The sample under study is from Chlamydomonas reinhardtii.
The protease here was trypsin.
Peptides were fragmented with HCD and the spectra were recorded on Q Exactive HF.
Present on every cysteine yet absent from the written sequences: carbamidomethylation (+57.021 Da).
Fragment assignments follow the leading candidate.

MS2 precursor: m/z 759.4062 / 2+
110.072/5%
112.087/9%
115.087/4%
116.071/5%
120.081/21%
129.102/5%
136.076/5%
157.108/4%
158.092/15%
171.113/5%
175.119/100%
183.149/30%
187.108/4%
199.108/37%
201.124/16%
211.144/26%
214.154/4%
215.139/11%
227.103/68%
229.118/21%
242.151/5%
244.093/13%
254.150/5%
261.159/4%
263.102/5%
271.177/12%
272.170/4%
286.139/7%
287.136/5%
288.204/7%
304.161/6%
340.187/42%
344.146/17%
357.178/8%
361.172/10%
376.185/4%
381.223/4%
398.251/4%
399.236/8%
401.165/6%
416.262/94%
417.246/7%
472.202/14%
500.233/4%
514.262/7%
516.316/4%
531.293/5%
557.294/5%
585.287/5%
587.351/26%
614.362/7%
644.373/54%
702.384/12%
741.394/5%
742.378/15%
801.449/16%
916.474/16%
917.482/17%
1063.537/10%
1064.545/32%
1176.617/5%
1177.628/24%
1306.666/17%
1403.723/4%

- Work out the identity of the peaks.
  [(175.119, "y1 +R"), (304.161, "y2 +E"), (417.246, "y3 +L"), (516.316, "y4 +V"), (702.384, "y5 +W"), (171.113, "b2 +VA"), (242.151, "b3 +A"), (157.108, "y1-H2O"), (158.092, "y1-NH3"), (287.136, "y2-NH3"), (399.236, "y3-H2O"), (214.154, "a3"), (112.087, "immonium R-NH3")]

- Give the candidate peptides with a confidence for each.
  VAATTDASVWVLER (99%)